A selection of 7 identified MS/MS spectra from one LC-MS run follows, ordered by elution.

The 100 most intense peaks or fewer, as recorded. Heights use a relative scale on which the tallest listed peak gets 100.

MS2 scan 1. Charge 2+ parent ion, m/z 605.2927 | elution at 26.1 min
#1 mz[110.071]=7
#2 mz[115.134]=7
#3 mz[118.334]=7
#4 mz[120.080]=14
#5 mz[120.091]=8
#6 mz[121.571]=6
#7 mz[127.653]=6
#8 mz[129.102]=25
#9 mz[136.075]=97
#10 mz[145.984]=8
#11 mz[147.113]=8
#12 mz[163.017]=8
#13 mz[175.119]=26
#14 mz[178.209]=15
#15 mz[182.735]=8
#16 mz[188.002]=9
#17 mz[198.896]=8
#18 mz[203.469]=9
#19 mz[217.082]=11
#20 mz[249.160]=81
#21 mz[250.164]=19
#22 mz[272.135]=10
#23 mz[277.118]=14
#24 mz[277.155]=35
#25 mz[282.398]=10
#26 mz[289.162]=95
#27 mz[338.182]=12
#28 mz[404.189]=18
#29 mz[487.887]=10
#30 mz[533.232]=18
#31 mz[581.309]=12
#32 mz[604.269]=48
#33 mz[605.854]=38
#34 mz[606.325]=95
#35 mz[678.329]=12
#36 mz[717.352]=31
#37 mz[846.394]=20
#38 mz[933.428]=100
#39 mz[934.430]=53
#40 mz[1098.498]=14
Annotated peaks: 175.119: y1 +R; 289.162: y2 +N; 404.189: y3 +N[+0.9840]; 533.232: y4 +E; 717.352: y6 +IA; 846.394: y7 +E; 933.428: y8 +S; 277.155: b2 +YL; 272.135: y2-NH3; 249.160: a2; 217.082: int(SE); 136.075: imm. Y; 250.164: a2 isotope; 934.430: y8 isotope
Candidate peptides:
* YLSEIAEN[+0.9840]NR, very strong
Modified residues: deamidation on N8
Elemental formula: C51H80N14O20
Mass error: +2.9 ppm
Share of listed intensity explained: 59%
Backbone bonds with an ion: 7 of 9
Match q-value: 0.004
Observed mass: 1208.571 Da

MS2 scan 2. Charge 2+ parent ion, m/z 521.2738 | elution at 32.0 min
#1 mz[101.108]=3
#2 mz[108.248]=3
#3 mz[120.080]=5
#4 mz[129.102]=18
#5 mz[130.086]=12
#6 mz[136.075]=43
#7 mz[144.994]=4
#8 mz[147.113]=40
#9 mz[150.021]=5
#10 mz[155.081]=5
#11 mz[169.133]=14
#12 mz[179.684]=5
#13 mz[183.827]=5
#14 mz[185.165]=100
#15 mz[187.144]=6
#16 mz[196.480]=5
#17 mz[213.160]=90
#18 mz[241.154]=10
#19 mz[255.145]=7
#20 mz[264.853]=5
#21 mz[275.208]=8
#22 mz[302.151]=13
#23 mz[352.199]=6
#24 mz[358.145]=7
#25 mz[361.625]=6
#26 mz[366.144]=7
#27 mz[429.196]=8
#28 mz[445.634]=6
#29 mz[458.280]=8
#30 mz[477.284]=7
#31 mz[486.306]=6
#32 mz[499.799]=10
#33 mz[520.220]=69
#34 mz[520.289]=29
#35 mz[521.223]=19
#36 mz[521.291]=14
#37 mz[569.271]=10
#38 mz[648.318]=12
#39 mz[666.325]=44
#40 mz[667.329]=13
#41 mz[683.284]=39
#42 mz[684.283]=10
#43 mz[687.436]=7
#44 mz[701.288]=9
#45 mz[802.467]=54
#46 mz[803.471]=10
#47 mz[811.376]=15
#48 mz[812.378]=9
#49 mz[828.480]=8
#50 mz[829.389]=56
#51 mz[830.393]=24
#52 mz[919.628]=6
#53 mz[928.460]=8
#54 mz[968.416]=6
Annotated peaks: 147.113: y1 +K; 569.271: y4 +GFW[+31.9898]; 666.325: y5 +P; 829.389: y6 +Y; 928.460: y7 +V; 213.160: b2 +IV; 129.102: y1-H2O; 130.086: y1-NH3; 185.165: a2; 155.081: int(PG); 302.151: int(PGF); 366.144: int(FW[+31.9898]); 520.220: int(PGFW[+31.9898]); 101.108: imm. K; 120.080: imm. F; 136.075: imm. Y; 521.223: int(PGFW[+31.9898]) isotope; 667.329: y5 isotope; 830.393: y6 isotope
Candidate peptides:
* IVYPGFW[+31.9898]K, strong
Modified residues: dioxidation on W7
Elemental formula: C53H72N10O12
Mass error: -0.1 ppm
Share of listed intensity explained: 61%
Backbone bonds with an ion: 5 of 7
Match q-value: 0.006
Observed mass: 1040.533 Da

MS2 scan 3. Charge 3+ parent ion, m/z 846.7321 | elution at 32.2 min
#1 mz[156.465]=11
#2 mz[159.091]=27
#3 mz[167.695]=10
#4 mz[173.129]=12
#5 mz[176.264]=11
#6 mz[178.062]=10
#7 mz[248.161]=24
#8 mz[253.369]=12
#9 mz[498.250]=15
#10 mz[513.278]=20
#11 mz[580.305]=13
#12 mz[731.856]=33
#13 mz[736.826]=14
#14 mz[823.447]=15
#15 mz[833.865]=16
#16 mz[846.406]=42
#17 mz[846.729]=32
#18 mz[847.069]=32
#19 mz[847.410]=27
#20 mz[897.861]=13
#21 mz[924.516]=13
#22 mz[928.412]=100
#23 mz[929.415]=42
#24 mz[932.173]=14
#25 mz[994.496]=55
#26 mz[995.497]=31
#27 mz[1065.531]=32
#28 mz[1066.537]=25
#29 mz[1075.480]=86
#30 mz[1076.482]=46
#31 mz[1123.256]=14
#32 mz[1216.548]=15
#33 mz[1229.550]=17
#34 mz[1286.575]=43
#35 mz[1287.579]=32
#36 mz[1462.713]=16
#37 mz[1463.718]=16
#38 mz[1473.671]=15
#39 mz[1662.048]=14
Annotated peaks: 248.161: y2 +TK; 580.305: y5 +NAF; 994.496: y9; 1065.531: y10 +A; 1462.713: y14; 731.856: y14²⁺; 928.412: b9; 1075.480: b10 +F; 1229.550: b12 +PG; 1286.575: b13 +G; 736.826: b14²⁺ +W; 513.278: int(DIRQ); 159.091: imm. W; 929.415: b9 isotope; 995.497: y9 isotope; 1066.537: y10 isotope; 1076.482: b10 isotope; 1287.579: b13 isotope; 1463.718: y14 isotope
Candidate peptides:
* GGDADIRQDFPGGWAGDKNNAFTK via the M+1 peak, strong
Modified residues: none
Elemental formula: C110H161N33O37
Share of listed intensity explained: 66%
Backbone bonds with an ion: 8 of 23
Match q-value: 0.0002
Observed mass: 2537.174 Da (M+1 peak)

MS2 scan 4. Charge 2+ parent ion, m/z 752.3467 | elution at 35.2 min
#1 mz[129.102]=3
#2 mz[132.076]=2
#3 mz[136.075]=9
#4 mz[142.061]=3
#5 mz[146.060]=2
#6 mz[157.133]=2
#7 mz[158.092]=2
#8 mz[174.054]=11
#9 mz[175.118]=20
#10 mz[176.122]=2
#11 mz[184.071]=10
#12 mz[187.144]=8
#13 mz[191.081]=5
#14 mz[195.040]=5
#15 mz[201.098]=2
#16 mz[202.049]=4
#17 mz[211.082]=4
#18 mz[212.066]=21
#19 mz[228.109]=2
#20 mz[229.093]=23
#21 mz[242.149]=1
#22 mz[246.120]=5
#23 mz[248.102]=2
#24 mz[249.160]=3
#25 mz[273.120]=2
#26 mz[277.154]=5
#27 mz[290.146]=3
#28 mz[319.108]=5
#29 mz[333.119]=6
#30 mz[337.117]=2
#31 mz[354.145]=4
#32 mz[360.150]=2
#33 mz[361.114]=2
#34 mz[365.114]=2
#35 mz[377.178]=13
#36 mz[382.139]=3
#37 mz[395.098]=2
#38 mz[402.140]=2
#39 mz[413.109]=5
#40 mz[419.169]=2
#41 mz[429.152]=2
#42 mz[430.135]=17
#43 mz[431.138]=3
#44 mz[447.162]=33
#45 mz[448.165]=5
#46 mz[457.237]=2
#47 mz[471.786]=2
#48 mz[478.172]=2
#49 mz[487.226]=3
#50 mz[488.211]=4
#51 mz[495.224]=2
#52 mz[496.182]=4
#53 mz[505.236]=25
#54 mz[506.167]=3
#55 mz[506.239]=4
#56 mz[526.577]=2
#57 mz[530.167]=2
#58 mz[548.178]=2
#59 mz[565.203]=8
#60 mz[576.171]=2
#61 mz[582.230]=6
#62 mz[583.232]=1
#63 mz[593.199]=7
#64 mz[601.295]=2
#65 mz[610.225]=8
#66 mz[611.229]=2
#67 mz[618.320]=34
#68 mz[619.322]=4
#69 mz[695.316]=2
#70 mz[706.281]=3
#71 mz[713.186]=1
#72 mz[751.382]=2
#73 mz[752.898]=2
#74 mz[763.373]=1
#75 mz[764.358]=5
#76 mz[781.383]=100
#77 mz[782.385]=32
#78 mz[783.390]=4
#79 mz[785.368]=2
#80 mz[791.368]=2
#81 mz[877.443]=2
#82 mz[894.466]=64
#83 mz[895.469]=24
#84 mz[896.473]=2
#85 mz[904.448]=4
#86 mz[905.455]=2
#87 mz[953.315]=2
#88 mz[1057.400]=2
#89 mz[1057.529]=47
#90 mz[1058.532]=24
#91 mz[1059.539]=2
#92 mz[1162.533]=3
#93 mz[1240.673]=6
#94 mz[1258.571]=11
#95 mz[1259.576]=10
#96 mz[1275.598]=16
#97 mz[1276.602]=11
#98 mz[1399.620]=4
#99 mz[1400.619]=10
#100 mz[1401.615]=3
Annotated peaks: 175.118: y1 +R; 290.146: y2 +D; 377.178: y3 +S; 505.236: y4 +Q; 618.320: y5 +I; 781.383: y6 +Y; 894.466: y7 +I; 1057.529: y8 +Y; 1275.598: y9 +W[+31.9898]; 229.093: b2 +NN; 447.162: b3 +W[+31.9898]; 610.225: b4 +Y; 158.092: y1-NH3; 273.120: y2-NH3; 360.150: y3-NH3; 487.226: y4-H2O; 488.211: y4-NH3; 601.295: y5-NH3; 763.373: y6-H2O; 764.358: y6-NH3; 877.443: y7-NH3; 1258.571: y9-NH3; 211.082: b2-H2O; 212.066: b2-NH3; 429.152: b3-H2O; 430.135: b3-NH3; 593.199: b4-NH3; 706.281: b5-NH3; 201.098: a2; 419.169: a3; 582.230: a4; 242.149: int(IQ); 249.160: int(YI-CO); 277.154: int(YI); 333.119: int(NW[+31.9898]); 354.145: int(W[+31.9898]Y-CO); 382.139: int(W[+31.9898]Y); 495.224: int(W[+31.9898]YI); 496.182: int(NW[+31.9898]Y); 136.075: imm. Y; 176.122: y1 isotope; 431.138: b3-NH3 isotope; 448.165: b3 isotope; 506.239: y4 isotope; 583.232: a4 isotope; 611.229: b4 isotope; 619.322: y5 isotope; 782.385: y6 isotope; 783.390: y6 2nd isotope; 895.469: y7 isotope; 896.473: y7 2nd isotope; 1058.532: y8 isotope; 1059.539: y8 2nd isotope; 1259.576: y9-NH3 isotope; 1276.602: y9 isotope
Candidate peptides:
* NNW[+31.9898]YIYIQSDR, strong
Modified residues: dioxidation on W3
Elemental formula: C67H94N18O22
Mass error: -0.1 ppm
Share of listed intensity explained: 81%
Backbone bonds with an ion: 9 of 10
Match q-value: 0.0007
Observed mass: 1502.679 Da

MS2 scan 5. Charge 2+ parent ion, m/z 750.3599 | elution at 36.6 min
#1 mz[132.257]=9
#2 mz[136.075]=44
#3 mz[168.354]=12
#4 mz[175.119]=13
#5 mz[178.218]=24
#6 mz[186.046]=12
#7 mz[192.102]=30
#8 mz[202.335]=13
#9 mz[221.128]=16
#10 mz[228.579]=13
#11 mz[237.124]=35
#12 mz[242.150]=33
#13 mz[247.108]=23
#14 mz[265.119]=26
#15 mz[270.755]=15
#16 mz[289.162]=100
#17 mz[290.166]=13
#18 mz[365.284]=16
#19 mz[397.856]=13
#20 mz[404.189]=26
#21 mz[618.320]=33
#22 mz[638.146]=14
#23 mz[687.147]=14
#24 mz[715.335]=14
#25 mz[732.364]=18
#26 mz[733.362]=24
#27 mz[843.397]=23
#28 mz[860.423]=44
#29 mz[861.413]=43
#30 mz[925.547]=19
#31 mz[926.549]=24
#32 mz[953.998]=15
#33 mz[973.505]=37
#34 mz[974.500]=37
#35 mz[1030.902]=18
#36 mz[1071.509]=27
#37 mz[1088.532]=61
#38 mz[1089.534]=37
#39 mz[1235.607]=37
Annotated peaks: 175.119: y1 +R; 289.162: y2 +N; 404.189: y3 +D; 618.320: y5 +TI; 732.364: y6 +N; 860.423: y7 +Q; 973.505: y8 +L; 1088.532: y9 +N[+0.9840]; 1235.607: y10 +F; 265.119: b2 +YT; 715.335: y6-NH3; 843.397: y7-NH3; 1071.509: y9-NH3; 247.108: b2-H2O; 237.124: a2; 242.150: int(LQ); 136.075: imm. Y; 290.166: y2 isotope; 974.500: y8 isotope; 1089.534: y9 isotope
Candidate peptides:
* YTFN[+0.9840]LQNTIDNR, strong
Modified residues: deamidation on N4
Elemental formula: C65H98N18O23
Mass error: +0.0 ppm
Share of listed intensity explained: 67%
Backbone bonds with an ion: 9 of 11
Observed mass: 1498.705 Da

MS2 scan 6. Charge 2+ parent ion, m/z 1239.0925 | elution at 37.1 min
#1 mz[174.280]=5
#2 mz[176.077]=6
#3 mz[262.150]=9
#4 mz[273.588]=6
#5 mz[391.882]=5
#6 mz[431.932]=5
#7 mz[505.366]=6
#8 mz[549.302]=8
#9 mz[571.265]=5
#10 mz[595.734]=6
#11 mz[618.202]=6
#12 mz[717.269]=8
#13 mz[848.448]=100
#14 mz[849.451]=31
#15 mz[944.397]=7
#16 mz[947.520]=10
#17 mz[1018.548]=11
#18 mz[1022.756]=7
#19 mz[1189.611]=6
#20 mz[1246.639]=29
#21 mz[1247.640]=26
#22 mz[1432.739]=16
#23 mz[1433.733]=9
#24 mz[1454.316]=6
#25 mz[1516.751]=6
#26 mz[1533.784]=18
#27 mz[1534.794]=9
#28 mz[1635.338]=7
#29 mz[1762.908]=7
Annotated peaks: 262.150: y2 +SR; 549.302: y5 +SSI; 848.448: y8 +PTT; 947.520: y9 +V; 1018.548: y10 +A; 1189.611: y12 +GN; 1246.639: y13 +G; 1432.739: y15 +SV; 1533.784: y16 +T; 618.202: b6; 717.269: b7 +V; 944.397: b9 +NL; 1516.751: y16-NH3; 849.451: y8 isotope; 1247.640: y13 isotope; 1433.733: y15 isotope; 1534.794: y16 isotope
Candidate peptides:
* DSADDNVNLTSVGGNAVPTTSSISR, strong
Modified residues: none
Elemental formula: C99H165N31O43
Mass error: +1.1 ppm
Share of listed intensity explained: 81%
Backbone bonds with an ion: 11 of 24
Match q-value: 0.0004
Observed mass: 2476.170 Da

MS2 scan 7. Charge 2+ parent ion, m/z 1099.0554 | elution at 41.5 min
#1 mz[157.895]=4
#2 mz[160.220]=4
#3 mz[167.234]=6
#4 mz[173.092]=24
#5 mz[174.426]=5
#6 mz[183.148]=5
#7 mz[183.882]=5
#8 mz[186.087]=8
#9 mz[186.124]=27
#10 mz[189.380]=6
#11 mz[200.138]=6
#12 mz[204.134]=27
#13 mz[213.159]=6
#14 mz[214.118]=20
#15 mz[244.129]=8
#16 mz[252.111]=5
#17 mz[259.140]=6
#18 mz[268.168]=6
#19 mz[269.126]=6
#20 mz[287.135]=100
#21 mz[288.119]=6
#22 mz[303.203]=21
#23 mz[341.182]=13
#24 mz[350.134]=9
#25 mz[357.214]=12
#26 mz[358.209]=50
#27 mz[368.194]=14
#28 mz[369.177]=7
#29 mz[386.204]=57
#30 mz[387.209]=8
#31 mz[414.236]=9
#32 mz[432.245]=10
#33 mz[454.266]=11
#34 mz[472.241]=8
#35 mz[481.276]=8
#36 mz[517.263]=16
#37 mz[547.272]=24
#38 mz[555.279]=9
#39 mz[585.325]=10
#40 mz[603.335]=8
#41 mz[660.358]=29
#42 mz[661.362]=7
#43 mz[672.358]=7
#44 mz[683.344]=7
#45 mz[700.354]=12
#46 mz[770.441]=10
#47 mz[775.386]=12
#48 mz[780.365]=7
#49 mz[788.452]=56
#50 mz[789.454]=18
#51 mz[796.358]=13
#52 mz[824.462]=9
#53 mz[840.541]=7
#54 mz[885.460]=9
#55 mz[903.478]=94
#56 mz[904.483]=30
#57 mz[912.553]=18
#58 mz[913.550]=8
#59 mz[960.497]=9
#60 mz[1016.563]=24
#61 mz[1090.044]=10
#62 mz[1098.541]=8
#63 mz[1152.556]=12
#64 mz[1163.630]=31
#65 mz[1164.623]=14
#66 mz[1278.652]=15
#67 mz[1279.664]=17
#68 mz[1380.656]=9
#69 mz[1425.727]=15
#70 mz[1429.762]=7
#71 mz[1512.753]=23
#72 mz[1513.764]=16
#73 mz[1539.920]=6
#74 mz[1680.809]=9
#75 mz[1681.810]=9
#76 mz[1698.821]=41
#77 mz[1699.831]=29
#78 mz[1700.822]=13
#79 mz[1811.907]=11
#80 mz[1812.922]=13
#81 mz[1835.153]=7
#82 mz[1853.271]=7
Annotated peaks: 204.134: y2 +GK; 303.203: y3 +V; 432.245: y4 +E; 547.272: y5 +D; 660.358: y6 +I; 788.452: y7 +K; 903.478: y8 +N[+0.9840]; 1016.563: y9 +I; 1163.630: y10 +F; 1278.652: y11 +D; 1425.727: y12 +F; 1512.753: y13 +S; 1698.821: y15 +GE; 1811.907: y16 +L; 173.092: b2 +TA; 287.135: b3 +N; 386.204: b4 +V; 186.124: y2-H2O; 414.236: y4-H2O; 770.441: y7-H2O; 885.460: y8-H2O; 1680.809: y15-H2O; 269.126: b3-H2O; 368.194: b4-H2O; 369.177: b4-NH3; 481.276: b5-H2O; 259.140: a3; 358.209: a4; 1090.044: p-H2O²⁺; 186.087: int(AN); 213.159: int(VL); 214.118: int(NV); 244.129: int(N[+0.9840]K); 350.134: int(SFD); 357.214: int(IN[+0.9840]K); 472.241: int(N[+0.9840]KID); 387.209: b4 isotope; 661.362: y6 isotope; 789.454: y7 isotope; 904.483: y8 isotope; 1279.664: y11 isotope; 1513.764: y13 isotope; 1681.810: y15-H2O isotope; 1699.831: y15 isotope; 1700.822: y15 2nd isotope; 1812.922: y16 isotope
Candidate peptides:
* TANVLGESFDFIN[+0.9840]KIDEVGK, very strong
Modified residues: deamidation on N13
Elemental formula: C98H153N23O34
Mass error: +0.6 ppm
Share of listed intensity explained: 77%
Backbone bonds with an ion: 16 of 19
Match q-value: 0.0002
Observed mass: 2196.096 Da

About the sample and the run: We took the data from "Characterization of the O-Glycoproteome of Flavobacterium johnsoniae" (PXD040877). The analysed material came from Flavobacterium johnsoniae UW101. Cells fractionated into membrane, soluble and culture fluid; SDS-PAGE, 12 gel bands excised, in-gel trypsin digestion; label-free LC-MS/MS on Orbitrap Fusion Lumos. Sample details: strain: UW101; extract: SDS-PAGE gel bands, trypsin digest. Proteins were digested with trypsin. Spectrometer: Orbitrap Fusion Lumos.